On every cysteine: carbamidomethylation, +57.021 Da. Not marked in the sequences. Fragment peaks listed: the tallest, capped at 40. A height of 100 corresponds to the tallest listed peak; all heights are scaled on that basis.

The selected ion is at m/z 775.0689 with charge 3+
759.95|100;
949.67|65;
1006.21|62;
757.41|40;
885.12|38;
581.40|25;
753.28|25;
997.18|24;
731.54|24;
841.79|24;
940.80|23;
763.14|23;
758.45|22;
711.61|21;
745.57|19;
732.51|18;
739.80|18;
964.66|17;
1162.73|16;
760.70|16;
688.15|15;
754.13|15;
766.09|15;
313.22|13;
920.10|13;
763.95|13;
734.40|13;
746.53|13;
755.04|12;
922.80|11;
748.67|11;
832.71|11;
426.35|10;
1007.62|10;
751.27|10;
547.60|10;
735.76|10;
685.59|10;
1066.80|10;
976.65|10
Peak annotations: 759.95 -> y15++ | 949.67 -> y18++ or b9+ | 1006.21 -> y19++ | 885.12 -> y17++ | 731.54 -> y6+ or y14++ | 841.79 -> y16++ | 1162.73 -> b12+ | 688.15 -> y13++ | 313.22 -> b3+ | 426.35 -> b4+
Best hit: (carb)-GIVIESYGSGGVPFEGRDILSK
Confidence: very weak, 35%
Other contenders: other, moderate, 65%
Observed mass: 2322.185 Da

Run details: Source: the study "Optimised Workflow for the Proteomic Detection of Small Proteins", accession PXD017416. The sample comes from Bacillus subtilis subsp. subtilis str. 168. Cells sonicated; optional small-protein enrichment on 8.5 nm pore styrene-divinylbenzene resin; TCEP/iodoacetamide; digestion with trypsin, Lys-C or Arg-C (RapiGest in main experiment); C18 tips; nanoLC C18 20 cm; top20 CID on Orbitrap Elite or top10 HCD on Q Exactive. Experimental condition: strain: 168 trp+; material: cells; extract: Lys-C digest; method: LTQ Orbitrap Elite, CID. The digest was prepared with trypsin. Fragmentation | CID. Fragment tolerance: 0.5 m/z.